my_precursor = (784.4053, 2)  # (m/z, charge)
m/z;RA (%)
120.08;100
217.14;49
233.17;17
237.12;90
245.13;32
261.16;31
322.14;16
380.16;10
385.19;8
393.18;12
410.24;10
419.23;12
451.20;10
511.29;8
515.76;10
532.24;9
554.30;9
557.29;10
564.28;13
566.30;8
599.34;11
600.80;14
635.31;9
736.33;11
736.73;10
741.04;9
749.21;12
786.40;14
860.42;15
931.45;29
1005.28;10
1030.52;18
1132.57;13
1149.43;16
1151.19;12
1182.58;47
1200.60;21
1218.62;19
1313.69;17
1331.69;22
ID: MLSAEEKAAVTSLFA
ID confidence: almost certain
Elemental formula: C69H114N16O23S
Monoisotopic mass: 1566.7963 Da
Precursor mass error: -0.2 ppm
Matched intensity: 54%
Taxon: Bos taurus
Observed mass: 1566.796 Da
Order not fixed by the main ion series: M1-L2, S3-E5, E6-A8, F14-A15
Ions assigned:
217.14: a2
233.17: int(LF-CO)
237.12: y2
245.13: b2
261.16: int(LF)
385.19: b4-H2O
419.23: y4-H2O
515.76: b10(2+)
532.24: b5
557.29: b11-H2O(2+)
566.30: b11(2+)
600.80: b12-H2O(2+)
860.42: b8
931.45: b9
1030.52: b10
1200.60: b12-H2O
1218.62: b12
1313.69: b13-H2O
1331.69: b13

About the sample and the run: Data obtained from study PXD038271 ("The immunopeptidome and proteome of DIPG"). The sample analysed here came from Homo sapiens. The workflow contained no protease digestion step.